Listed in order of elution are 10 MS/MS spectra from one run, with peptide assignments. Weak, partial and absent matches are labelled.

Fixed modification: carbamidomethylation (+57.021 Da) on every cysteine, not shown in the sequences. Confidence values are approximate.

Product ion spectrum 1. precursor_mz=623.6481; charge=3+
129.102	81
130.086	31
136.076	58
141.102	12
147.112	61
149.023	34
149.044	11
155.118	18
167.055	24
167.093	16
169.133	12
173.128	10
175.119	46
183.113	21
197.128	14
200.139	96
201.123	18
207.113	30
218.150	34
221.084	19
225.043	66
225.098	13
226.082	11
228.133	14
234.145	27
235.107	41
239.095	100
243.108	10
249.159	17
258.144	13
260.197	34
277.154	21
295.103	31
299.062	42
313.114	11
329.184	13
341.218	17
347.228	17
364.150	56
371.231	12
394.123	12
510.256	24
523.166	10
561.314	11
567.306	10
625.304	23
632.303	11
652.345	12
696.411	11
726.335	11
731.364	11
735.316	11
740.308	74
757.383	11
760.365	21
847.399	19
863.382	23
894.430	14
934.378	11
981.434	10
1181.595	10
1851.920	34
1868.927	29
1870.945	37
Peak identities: no ion series assigned
Peptide matches: unassigned

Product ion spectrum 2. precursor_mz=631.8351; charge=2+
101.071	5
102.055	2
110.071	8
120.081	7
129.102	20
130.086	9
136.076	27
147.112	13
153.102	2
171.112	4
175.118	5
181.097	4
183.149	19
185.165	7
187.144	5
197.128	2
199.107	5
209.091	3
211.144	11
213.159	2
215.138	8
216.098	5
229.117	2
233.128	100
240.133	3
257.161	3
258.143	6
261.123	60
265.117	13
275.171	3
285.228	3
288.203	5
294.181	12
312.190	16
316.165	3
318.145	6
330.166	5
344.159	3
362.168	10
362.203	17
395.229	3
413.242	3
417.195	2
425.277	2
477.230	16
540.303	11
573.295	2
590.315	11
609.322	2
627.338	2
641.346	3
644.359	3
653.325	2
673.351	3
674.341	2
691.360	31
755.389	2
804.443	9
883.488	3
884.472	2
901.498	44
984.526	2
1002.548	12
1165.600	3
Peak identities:
ion	m/z
y1	147.112
y2	275.171
y3	362.203
y4	477.230
y5	590.315
y6	691.360
y7	804.443
y8	901.498
y9	1002.548
y10	1165.600
b2	261.123
b3	362.168
b6	673.351
y1-H2O	129.102
y1-NH3	130.086
y2-H2O	257.161
y2-NH3	258.143
y6-NH3	674.341
y8-H2O	883.488
y8-NH3	884.472
y9-H2O	984.526
b3-H2O	344.159
a2	233.128
internal-TP-CO	171.112
internal-TP-H2O	181.097
internal-PI-CO	183.149
internal-IT-CO	187.144
internal-IT-H2O	197.128
internal-TP	199.107
internal-PI	211.144
internal-IT	215.138
internal-SQ	216.098
internal-LD	229.117
internal-YT	265.117
internal-TPI-H2O	294.181
internal-TPI	312.190
internal-TLD	330.166
internal-TPIT	413.242
internal-TLDS	417.195
internal-PITL	425.277
internal-PITLD	540.303
internal-PITLDS	627.338
imm. Q	101.071
imm. Y	136.076
Peptide matches:
* PYTPITLDSQK: very likely
Mods: none | Molecular formula: C57H91N13O19 | Precursor mass error: +0.2 ppm | Order not shown by the fragments: none

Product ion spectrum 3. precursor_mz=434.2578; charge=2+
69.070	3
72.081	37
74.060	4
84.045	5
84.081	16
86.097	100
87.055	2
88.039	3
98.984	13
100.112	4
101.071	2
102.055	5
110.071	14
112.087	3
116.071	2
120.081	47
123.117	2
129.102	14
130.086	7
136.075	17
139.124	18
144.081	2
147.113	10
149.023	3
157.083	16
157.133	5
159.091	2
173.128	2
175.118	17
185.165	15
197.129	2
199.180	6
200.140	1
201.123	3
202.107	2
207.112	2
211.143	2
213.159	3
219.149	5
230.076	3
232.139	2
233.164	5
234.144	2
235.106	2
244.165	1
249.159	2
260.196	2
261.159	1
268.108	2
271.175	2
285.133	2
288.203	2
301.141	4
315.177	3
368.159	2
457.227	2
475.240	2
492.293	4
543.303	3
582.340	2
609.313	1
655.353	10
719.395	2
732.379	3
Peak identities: no ion series assigned
Peptide matches: unknown

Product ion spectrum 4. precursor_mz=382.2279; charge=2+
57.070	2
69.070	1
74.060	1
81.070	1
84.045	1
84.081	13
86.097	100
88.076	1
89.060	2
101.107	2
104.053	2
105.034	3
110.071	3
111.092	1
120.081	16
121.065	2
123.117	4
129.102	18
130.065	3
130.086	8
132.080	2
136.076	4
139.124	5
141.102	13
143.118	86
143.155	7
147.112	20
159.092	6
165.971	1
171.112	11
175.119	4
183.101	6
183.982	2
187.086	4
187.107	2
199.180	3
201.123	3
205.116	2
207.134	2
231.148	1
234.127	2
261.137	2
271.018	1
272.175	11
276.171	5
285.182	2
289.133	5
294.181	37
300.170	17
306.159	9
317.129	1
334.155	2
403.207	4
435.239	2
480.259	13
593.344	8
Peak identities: no ion series assigned
Peptide matches: no peptide assigned

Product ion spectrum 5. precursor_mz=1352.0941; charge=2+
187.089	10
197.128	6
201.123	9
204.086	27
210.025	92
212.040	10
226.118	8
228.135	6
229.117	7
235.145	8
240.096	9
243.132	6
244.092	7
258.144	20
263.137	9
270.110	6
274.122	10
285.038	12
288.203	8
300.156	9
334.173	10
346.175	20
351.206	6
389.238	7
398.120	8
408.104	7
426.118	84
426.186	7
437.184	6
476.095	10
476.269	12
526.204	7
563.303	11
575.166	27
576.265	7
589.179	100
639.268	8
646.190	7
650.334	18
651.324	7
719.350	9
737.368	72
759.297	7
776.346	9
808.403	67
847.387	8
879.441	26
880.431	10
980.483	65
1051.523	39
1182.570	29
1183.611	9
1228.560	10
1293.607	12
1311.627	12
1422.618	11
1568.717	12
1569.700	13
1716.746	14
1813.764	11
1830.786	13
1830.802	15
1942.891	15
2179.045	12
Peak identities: no ion series assigned
Peptide matches: no confident match

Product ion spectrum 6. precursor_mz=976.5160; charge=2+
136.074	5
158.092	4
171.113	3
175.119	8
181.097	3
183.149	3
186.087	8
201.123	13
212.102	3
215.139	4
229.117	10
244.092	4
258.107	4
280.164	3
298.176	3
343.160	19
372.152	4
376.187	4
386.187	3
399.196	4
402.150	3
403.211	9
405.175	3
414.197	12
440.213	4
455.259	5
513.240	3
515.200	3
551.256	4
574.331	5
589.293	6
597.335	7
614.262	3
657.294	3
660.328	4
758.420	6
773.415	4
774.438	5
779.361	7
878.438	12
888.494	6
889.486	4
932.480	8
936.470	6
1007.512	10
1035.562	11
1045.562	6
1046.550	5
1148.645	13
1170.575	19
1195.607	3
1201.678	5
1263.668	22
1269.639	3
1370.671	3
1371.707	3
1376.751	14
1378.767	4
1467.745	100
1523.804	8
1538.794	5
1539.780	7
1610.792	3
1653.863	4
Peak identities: no ion series assigned
Peptide matches: no peptide assigned
A peptide near this m/z would explain some peaks: DLNAAPTVYAYLAWPMR/2 at m/z 976.49, with y1 175.119, b2 229.117, b3 343.160, y3 403.211, b4 414.197, y4 589.293, y5 660.328, y6 773.415, y7 936.470, y8 1007.512, y9 1170.575, y10 1269.639, y12 1467.745

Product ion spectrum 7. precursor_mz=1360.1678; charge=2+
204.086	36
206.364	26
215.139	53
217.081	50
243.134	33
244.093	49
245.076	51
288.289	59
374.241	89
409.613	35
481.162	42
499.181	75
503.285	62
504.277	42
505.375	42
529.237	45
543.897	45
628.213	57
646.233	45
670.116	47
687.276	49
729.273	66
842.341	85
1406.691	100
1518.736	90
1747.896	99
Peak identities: no ion series assigned
Peptide matches: none found

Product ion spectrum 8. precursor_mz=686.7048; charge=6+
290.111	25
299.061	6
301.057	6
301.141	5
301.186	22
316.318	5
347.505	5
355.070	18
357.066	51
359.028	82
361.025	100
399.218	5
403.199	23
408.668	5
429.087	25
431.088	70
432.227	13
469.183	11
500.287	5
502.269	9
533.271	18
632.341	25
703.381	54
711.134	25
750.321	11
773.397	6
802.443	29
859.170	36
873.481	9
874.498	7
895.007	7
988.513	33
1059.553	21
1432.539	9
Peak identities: no ion series assigned
Peptide matches: unknown

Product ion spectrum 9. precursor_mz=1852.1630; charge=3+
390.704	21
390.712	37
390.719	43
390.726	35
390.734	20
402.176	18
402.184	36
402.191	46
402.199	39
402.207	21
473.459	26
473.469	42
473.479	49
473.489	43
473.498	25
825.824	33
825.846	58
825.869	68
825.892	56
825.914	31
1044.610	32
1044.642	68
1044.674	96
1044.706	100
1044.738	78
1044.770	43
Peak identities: no ion series assigned
Peptide matches: unknown

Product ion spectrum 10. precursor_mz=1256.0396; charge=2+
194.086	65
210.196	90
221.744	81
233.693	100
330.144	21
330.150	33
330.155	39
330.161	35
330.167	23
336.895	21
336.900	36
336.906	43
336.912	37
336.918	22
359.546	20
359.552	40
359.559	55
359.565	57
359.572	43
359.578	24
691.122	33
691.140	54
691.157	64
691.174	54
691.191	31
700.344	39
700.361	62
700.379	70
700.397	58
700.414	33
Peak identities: no ion series assigned
Peptide matches: no confident match

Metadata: The biological material was derived from Schistosoma mansoni. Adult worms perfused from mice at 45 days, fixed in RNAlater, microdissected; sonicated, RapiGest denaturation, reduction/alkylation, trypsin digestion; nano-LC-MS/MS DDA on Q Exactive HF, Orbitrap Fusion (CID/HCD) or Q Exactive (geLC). Experimental condition: material: male head; time: adult, 45 days after mouse infection; sex: male. The proteins had been digested by trypsin.